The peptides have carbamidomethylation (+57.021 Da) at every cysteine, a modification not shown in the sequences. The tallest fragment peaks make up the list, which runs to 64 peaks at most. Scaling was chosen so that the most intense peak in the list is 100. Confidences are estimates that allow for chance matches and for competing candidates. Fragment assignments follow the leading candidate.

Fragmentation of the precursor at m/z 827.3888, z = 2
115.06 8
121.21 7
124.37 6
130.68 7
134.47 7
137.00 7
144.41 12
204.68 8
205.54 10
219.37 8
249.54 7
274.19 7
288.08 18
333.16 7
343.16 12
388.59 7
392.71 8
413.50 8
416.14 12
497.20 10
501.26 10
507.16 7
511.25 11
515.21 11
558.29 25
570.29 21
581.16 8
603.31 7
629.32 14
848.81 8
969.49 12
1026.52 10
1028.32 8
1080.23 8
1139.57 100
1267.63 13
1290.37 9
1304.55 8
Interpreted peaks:
1139.57,y13
558.29,y6
570.29,y13++
288.08,b3
629.32,y7
1267.63,y15
969.49,y11
343.16,DVGA internal
511.25,P[Oxidation]GPSGV internal
515.21,b6
497.20,b6-H2O
1026.52,y12
501.26,y5
ID: DGDVGAP[Oxidation]GPSGVAGPAGEK - 0.40 / anything else - 0.60

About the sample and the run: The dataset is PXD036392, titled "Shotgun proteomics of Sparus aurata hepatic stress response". The sample was taken from Sparus aurata. The sample: material: liver; trial: hypoxia; time: 48 h. Proteins were proteolysed with trypsin. Note that the instrument was Q Exactive.